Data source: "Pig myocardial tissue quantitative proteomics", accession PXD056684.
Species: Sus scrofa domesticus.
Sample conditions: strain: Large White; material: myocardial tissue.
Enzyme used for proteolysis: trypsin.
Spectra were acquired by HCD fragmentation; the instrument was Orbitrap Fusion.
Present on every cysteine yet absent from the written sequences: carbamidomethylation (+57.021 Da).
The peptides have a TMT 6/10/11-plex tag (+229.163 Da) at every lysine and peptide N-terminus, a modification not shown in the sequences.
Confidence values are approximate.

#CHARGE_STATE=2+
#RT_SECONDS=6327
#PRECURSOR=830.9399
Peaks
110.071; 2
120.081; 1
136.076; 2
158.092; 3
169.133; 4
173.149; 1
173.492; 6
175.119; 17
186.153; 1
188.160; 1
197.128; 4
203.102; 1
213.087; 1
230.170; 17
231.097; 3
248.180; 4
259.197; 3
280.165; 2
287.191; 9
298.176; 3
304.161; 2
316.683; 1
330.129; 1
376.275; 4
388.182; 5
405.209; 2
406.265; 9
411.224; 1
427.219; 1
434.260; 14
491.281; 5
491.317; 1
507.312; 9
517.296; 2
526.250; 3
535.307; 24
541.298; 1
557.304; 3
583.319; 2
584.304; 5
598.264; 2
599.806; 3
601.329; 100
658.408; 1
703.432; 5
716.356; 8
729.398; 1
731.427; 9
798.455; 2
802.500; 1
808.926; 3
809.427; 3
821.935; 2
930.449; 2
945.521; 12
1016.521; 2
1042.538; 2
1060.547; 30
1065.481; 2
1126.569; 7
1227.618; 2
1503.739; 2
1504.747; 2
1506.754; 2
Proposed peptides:
1. GFTPVVDDPVTER, 0.99
Modified residues: only the fixed ones; Chemical formula: C71[13C]4H118N17[15N]O24; Matched intensity: 85%; Cleavages seen: 9 of 12; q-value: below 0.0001; Measured neutral mass: 1659.865 Da
Peak labels:
175.119	y1 +R
304.161	y2 +E
405.209	y3 +T
601.329	y5 +PV
716.356	y6 +D
930.449	y8 +VD
1126.569	y10 +PV
1227.618	y11 +T
287.191	b1 +G
434.260	b2 +F
535.307	b3 +T
731.427	b5 +PV
945.521	b7 +VD
1060.547	b8 +D
158.092	y1-NH3
388.182	y3-NH3
583.319	y5-H2O
584.304	y5-NH3
517.296	b3-H2O
1042.538	b8-H2O
259.197	a1
406.265	a2
507.312	a3
703.432	a5
821.935	precursor-H2O^2
169.133	int PV-CO
197.128	int PV
203.102	int TE-CO
213.087	int DP
231.097	int TE
280.165	int TPV-H2O
298.176	int TPV
330.129	int VDD
411.224	int PVVD
427.219	int PVTE
526.250	int PVVDD
120.081	imm(F)
230.170	whole tag